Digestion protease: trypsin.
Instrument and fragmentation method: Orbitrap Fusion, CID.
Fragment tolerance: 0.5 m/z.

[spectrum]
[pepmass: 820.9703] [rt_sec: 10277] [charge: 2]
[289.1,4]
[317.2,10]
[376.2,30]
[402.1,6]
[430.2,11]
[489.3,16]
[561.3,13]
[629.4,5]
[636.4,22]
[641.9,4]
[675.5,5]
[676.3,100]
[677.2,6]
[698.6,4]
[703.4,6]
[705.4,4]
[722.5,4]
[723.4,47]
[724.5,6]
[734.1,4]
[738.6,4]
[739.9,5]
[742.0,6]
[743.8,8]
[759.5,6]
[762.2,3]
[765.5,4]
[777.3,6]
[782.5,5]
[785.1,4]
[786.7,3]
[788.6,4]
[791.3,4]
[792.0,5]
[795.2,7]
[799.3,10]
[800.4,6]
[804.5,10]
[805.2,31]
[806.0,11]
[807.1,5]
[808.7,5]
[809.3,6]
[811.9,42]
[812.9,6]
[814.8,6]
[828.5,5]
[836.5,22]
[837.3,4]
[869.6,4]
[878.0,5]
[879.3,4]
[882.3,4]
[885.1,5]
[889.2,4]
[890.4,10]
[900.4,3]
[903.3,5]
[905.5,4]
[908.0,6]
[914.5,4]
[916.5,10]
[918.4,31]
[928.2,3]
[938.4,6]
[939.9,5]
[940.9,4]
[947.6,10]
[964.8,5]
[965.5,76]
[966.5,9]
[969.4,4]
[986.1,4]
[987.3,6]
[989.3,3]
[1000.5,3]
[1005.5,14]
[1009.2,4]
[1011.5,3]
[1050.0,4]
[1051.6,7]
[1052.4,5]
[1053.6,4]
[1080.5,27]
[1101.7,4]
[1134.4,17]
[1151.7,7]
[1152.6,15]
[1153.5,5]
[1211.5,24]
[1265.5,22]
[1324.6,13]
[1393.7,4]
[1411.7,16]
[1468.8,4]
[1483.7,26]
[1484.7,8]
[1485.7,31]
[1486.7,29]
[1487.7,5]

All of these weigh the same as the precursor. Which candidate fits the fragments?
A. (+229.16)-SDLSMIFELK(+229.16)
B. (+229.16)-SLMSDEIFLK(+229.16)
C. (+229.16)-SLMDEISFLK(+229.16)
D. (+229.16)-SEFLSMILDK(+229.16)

It is C, (+229.16)-SLMDEISFLK(+229.16). Counting the matched b and y ions gives 8 for A, 12 for B, 18 for C and 4 for D.

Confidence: 0.99
Peak assignments: 289.1: a1+; 317.2: b1+; 376.2: y1+; 430.2: b2+; 489.3: y2+; 561.3: b3+; 636.4: y3+; 676.3: b4+; 677.2: b4+ isotope; 705.4: y4-H2O+; 723.4: y4+; 724.5: y4+ isotope; 805.2: b5+; 811.9: precursor-H2O++; 836.5: y5+; 837.3: y5+ isotope; 890.4: a6+; 900.4: b6-H2O+; 918.4: b6+; 947.6: y6-H2O+; 965.5: y6+; 966.5: y6+ isotope; 1005.5: b7+; 1080.5: y7+; 1152.6: b8+; 1153.5: b8+ isotope; 1211.5: y8+; 1265.5: b9+; 1324.6: y9+